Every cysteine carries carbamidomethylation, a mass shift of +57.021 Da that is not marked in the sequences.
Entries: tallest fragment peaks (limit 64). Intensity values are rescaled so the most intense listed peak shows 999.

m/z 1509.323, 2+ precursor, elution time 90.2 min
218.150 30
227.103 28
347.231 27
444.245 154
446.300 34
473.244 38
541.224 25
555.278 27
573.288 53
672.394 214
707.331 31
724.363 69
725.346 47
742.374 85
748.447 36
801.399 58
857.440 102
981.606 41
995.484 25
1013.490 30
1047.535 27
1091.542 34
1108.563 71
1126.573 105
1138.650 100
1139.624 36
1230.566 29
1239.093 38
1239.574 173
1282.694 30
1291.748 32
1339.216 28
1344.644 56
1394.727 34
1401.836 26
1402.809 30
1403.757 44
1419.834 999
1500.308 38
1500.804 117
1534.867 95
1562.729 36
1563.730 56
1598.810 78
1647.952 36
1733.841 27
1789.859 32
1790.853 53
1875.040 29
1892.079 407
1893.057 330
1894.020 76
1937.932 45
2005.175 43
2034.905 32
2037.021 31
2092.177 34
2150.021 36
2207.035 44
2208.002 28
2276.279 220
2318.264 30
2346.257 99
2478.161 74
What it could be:
1. LVQNGTEPSSLPFLDPNARPLVPEVSIK [90%]
Elemental formula: C136H221N35O42
Calculated monoisotopic mass: 3016.6233 Da
Share of listed intensity explained: 64%
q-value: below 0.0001
Source protein: Multifunctional protein CAD (CAD, P27708)
Position in protein: 138-165
Measured neutral mass: 3016.631 Da
Residues the ladder does not order: L1-Q3, N4-E7, P8-S9, P12-F13, P16-R19, P20-V22, P23-E24, S26-K28
Fragment matches:
218.150 30 unassigned
227.103 28 internal EP
347.231 27 y3
444.245 154 unassigned
446.300 34 y4
473.244 38 internal PFLD
541.224 25 unassigned
555.278 27 unassigned
573.288 53 unassigned
672.394 214 y6
707.331 31 unassigned
724.363 69 b7-H2O
725.346 47 b7-NH3
742.374 85 b7
748.447 36 unassigned
801.399 58 unassigned
857.440 102 unassigned
981.606 41 y9
995.484 25 b10-H2O
1013.490 30 b10
1047.535 27 unassigned
1091.542 34 unassigned
1108.563 71 b11-H2O
1126.573 105 b11
1138.650 100 y21²⁺
1139.624 36 unassigned
1230.566 29 unassigned
1239.093 38 unassigned
1239.574 173 unassigned
1282.694 30 unassigned
1291.748 32 unassigned
1339.216 28 y25²⁺
1344.644 56 unassigned
1394.727 34 y26-NH3²⁺
1401.836 26 y13-H2O
1402.809 30 y13-NH3
1403.757 44 unassigned
1419.834 999 y13
1500.308 38 p-H2O²⁺
1500.804 117 p-NH3²⁺
1534.867 95 y14
1562.729 36 unassigned
1563.730 56 unassigned
1598.810 78 b15
1647.952 36 y15
1733.841 27 unassigned
1789.859 32 unassigned
1790.853 53 unassigned
1875.040 29 y17-NH3
1892.079 407 y17
1893.057 330 unassigned
1894.020 76 unassigned
1937.932 45 unassigned
2005.175 43 y18
2034.905 32 unassigned
2037.021 31 b19
2092.177 34 y19
2150.021 36 unassigned
2207.035 44 unassigned
2208.002 28 unassigned
2276.279 220 y21
2318.264 30 a22
2346.257 99 b22
2478.161 74 unassigned

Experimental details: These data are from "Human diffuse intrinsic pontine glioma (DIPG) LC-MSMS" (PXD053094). The sample is from Homo sapiens. Conditions of this sample: material: anti-Flag immunoprecipitate from whole-cell lysate; extract: Flag affinity pull-down, SDS-PAGE gel bands. Cleaved with trypsin. MS2 spectra: HCD, acquired on Q Exactive HF.